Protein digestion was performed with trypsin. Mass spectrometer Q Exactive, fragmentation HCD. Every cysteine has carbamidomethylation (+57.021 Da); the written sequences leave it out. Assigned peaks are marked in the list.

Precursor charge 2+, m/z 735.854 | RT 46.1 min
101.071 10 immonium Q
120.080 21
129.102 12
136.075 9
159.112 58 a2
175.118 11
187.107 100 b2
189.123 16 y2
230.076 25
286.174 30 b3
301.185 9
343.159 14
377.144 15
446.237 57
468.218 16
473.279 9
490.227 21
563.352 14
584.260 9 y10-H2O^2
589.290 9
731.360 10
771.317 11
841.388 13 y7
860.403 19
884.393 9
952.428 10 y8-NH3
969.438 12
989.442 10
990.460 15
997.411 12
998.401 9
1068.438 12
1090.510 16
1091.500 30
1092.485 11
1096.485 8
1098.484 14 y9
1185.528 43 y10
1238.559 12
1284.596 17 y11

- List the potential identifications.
  SVVSEQCNHLQAV
P(correct): 99%

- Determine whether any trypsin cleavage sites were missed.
  It has none.

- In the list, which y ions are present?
  y2, y7, y9, y10 and y11.

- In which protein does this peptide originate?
  Glypican-4 (GPC4, O75487), residues 85 to 97.